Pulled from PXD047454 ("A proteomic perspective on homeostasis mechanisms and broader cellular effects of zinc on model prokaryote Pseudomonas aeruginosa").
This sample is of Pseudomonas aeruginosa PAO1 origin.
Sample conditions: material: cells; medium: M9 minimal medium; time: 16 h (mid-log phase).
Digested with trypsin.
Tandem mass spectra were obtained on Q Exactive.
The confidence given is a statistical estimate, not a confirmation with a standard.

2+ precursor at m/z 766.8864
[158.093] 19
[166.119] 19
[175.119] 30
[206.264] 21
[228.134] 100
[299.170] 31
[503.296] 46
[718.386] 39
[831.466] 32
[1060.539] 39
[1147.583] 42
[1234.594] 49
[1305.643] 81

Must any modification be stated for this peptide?
No modifications to list.

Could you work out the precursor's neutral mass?
It comes to 1531.758 Da, via (m/z − 1.00728) × 2.

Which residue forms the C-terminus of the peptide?
That is arginine (R).

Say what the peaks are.
y1-NH3 at 158.093, y1 at 175.119, b2 at 228.134, b3 at 299.170, y4 at 503.296, y6 at 718.386, y7 at 831.466, y9 at 1060.539, y10 at 1147.583, y11 at 1234.594, y12 at 1305.643

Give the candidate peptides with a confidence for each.
LNASSNDLNTSLQR
Certainty: confident, 99%